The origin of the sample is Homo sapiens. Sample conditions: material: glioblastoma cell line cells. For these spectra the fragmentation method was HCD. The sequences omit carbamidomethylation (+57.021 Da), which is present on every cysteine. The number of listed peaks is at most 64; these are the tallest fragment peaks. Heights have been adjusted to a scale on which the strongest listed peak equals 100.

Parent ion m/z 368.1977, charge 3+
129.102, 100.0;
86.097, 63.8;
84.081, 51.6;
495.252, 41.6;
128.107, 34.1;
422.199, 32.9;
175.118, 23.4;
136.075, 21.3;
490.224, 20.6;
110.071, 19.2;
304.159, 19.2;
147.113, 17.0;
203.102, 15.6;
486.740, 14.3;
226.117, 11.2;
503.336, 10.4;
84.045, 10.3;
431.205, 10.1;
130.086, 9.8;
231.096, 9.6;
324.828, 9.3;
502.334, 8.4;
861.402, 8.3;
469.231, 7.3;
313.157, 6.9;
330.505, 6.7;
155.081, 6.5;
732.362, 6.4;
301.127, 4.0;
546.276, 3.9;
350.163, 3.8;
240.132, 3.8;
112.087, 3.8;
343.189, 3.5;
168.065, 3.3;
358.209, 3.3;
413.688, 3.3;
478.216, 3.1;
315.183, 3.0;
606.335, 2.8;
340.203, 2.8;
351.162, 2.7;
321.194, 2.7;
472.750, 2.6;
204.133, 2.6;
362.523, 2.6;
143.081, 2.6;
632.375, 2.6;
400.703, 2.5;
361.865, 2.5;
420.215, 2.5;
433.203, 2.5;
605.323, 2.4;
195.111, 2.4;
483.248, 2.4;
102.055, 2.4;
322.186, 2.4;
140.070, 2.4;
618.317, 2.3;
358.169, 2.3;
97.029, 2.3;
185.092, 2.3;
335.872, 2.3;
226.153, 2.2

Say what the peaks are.
175.12 -> y1+, 304.16 -> y2+, 433.20 -> y3+, 490.22 -> y4+, 618.32 -> y5+, 732.36 -> y6+, 861.40 -> y7+, 431.21 -> y7++, 495.25 -> y8++, 330.51 -> y8+++, 358.17 -> y6-NH3++, 422.20 -> y7-H2O++, 486.74 -> y8-NH3++, 362.52 -> precursor-NH3+++, 84.05 -> Imm-E-H2O, 84.08 -> Imm-K-NH3, 86.10 -> Imm-L/I, 102.06 -> Imm-E, 112.09 -> Imm-R-NH3

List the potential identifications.
IKENKGEER, confident